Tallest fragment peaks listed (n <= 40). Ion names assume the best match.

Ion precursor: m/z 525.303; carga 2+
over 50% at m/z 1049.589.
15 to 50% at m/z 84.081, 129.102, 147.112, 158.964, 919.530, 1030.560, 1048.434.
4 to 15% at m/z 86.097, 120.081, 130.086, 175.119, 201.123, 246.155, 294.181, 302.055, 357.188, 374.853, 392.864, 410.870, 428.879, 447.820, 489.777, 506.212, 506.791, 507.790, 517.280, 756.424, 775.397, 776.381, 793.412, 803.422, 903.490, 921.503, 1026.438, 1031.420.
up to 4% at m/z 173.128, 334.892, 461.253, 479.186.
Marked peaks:
ion	m/z
y1	147.112
y2	294.181
y6	793.412
y7	921.503
y7^2+	461.253
b6	756.424
b7	903.490
y1-H2O	129.102
y1-NH3	130.086
y6-H2O	775.397
y6-NH3	776.381
imm. K-NH3	84.081
imm. L/I	86.097
imm. F	120.081
Call: KKQEEIFK (99%)
Chemical formula: C48H80N12O14 | Explained intensity: 36% | Cleavages seen: 4 of 7 | From protein: Uncharacterized protein (NCAV_1290, A0A2K5AS50) | Protein positions: 52-59 | Order taken from the database: Q3-I6

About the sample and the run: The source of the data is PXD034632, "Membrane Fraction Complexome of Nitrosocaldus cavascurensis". Species of origin: Candidatus Nitrosocaldus cavascurensis. Conditions of this sample: material: cell membrane fraction; medium: freshwater medium with 1 mM ammonium chloride and 1 mM pyruvate; setting: bioreactor batch culture at 68 °C, pH 7.0; extract: n-dodecyl-beta-D-maltoside solubilized membrane proteins, blue-native PAGE gel bands. Protease for the digest: trypsin. For these measurements the instrument was Q Exactive HF. The software merged each recognised isotope cluster into one peak at charge 1.